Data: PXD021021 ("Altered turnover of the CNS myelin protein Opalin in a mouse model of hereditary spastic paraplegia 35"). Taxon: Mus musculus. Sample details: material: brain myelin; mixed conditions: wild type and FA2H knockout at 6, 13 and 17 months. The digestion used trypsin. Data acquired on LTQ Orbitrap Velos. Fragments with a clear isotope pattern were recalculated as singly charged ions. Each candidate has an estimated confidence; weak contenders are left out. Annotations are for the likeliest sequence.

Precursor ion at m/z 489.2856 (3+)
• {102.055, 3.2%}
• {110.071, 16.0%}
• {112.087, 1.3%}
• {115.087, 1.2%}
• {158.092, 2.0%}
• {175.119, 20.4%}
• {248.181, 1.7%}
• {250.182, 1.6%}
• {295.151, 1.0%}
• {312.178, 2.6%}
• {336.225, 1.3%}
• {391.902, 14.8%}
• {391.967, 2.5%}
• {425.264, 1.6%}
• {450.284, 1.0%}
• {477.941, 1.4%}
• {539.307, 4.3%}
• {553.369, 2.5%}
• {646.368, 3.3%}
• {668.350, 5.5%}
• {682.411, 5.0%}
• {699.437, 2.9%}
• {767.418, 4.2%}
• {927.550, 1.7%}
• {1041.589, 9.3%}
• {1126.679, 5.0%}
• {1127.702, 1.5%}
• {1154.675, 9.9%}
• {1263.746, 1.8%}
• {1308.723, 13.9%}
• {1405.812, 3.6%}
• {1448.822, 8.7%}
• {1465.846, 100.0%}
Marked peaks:
102.055: imm E
110.071: imm H
112.087: imm R-17
158.092: y1-17
175.119: y1
250.182: b2^2
295.151: y2-17
312.178: y2
425.264: y3
539.307: y4
553.369: b3-17
646.368: b9^2
668.350: y5
682.411: b4-17
699.437: b4
767.418: y6
927.550: b6
1041.589: b7
1126.679: a8
1154.675: b8
1465.846: p
Leading candidate: [TMT6plex]-LRAEVENLHR - confident
Mods: a TMT 6/10/11-plex tag on the N-terminus
Calculated mass: 1464.8364 Da
Mass error: -1.0 ppm
Matched intensity: 79%
Source protein: Myelin-oligodendrocyte glycoprotein (Mog, Q61885)
Position in protein: 185-194
Organism: Mus musculus
Measured neutral mass: 1464.835 Da
Order not shown by the fragments: L1-R2, A3-E4